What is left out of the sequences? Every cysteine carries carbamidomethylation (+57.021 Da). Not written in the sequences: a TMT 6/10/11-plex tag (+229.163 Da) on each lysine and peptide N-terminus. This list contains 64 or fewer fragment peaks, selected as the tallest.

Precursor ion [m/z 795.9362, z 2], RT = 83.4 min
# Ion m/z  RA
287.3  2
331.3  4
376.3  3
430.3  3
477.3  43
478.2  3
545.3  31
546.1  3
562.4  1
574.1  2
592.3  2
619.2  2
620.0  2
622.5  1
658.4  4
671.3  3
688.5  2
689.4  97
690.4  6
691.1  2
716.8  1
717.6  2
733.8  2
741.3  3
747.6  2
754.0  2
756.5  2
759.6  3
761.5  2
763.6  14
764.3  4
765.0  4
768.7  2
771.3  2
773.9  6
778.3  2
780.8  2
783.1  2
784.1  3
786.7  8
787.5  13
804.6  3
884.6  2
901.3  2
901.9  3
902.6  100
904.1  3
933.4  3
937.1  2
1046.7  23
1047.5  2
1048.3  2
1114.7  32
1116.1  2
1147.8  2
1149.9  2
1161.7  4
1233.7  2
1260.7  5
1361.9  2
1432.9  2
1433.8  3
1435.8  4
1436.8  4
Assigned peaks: y1 376.3 | y2 477.3 | y4 689.4 | y5 804.6 | y6 933.4 | y7 1046.7 | y8 1161.7 | y9 1260.7 | b1 331.3 | b2 430.3 | b3 545.3 | b4 658.4 | b6 902.6 | b8 1114.7 | y4-18 671.3 | b6-18 884.6 | a5 759.6 | p-18^2 786.7 | y2 iso1 478.2 | y4 iso1 690.4 | y7 iso1 1047.5
Call: TVDLEDPDTK [0.99]
Monoisotopic mass: 1589.8554 Da
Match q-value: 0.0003
Protein match: Uncharacterized protein (PAPYR_2136, A0ABQ8UQW6)
Location: 67-76
Species: Paratrimastix pyriformis
Observed mass: 1589.858 Da
Order not fixed by the main ion series: P7-D8

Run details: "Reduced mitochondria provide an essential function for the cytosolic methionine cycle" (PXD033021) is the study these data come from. This sample is of Paratrimastix pyriformis origin. The sample: material: cells; tmt channels: differential centrifugation subcellular fractions (LOPIT). Proteins were proteolysed with trypsin. Peptides were fragmented with CID and the spectra were recorded on Orbitrap Fusion. MS2 resolution: low (0.5 m/z tolerance).